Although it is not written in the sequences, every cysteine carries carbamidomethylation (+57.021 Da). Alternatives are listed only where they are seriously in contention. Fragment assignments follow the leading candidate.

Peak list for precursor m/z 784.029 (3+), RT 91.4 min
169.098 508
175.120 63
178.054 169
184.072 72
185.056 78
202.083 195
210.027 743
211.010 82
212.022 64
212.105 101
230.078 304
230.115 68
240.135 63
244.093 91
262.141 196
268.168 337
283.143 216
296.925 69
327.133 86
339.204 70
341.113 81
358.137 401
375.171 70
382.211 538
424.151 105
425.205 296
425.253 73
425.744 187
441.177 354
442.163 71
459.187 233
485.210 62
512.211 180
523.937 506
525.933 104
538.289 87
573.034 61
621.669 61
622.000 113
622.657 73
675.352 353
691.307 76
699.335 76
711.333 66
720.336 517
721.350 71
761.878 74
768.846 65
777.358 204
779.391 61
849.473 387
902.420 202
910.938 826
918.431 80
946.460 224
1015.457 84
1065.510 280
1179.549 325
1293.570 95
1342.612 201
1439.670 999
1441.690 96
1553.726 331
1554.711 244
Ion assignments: y11 = 1439.670 | y15++ = 910.938 | PAVN internal = 382.211 | y11++ = 720.336 | AP internal = 169.098 | b3 = 358.137 | b4-H2O = 441.177 | y5 = 675.352 | PAV internal = 268.168 | y9 = 1179.549 | b2 = 230.078 | y3 = 425.205 | y8 = 1065.510 | b4 = 459.187 | y16++ = 946.460 | y12++ = 777.358 | y15-NH3++ = 902.420 | y10 = 1342.612 | y2 = 262.141 | a2 = 202.083 | b5-H2O = 512.211 | NP internal = 212.105 | DQ internal = 244.093 | y4 = 538.289 | b3-NH3 = 341.113 | y7 = 918.431 | b4-NH3 = 442.163 | NPY internal = 375.171 | APAV internal = 339.204 | QT internal = 230.115 | y11-H2O++ = 711.333 | y12-NH3++ = 768.846 | APA internal = 240.135
Best candidate: NDQTAPAVNPYNFQDHIYDK (secure, 99%)
Modifications: none; Monoisotopic mass: 2349.0662 Da; Matched intensity: 65%; Bonds covered: 14 of 19

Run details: Proteolysis was carried out with trypsin. MS instrument: Q Exactive.